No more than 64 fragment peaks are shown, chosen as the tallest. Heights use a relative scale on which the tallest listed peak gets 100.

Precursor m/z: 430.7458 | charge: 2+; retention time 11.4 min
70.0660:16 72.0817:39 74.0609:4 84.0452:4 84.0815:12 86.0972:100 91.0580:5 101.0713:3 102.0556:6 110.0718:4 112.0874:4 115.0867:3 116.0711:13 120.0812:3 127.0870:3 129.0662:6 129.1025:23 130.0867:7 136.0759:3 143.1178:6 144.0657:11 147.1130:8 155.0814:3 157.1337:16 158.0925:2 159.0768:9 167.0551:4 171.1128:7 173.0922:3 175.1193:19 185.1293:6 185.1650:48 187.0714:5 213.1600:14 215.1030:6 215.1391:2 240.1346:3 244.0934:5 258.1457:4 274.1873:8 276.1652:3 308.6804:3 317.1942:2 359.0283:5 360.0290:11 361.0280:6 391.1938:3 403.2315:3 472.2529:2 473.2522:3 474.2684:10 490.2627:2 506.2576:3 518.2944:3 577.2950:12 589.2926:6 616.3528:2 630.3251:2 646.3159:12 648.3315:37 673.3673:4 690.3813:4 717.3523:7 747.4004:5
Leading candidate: LVASVSER (high, 99%)
Molecular formula: C36H65N11O13 | Calculated monoisotopic mass: 859.4763 Da | Precursor mass error: +0.8 ppm | Matched intensity: 55% | Backbone bonds with an ion: 6 of 7 | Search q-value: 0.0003 | From protein: Polyketide synthase (MXAN_4297, Q1D4F1) | Measured neutral mass: 859.477 Da | Residues whose order the peaks leave open: S6-E7
Ions assigned:
  72.0817 immonium V
  84.0452 immonium E-H2O
  86.0972 immonium L/I
  102.0556 immonium E
  112.0874 immonium R-NH3
  143.1178 int VA-CO
  158.0925 y1-NH3
  159.0768 int AS
  171.1128 int VA
  175.1193 y1
  185.1650 a2
  213.1600 b2
  240.1346 int VAS-H2O
  258.1457 int VAS
  391.1938 y3
  472.2529 y4-H2O
  490.2627 y4
  577.2950 y5
  630.3251 y6-H2O
  648.3315 y6
  747.4004 y7

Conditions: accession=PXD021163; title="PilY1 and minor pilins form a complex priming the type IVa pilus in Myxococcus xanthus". Material from Myxococcus xanthus DK 1622 was analysed. The sample: strain: DK1622 derivative. The digesting enzyme was trypsin. Spectrometer: Q Exactive.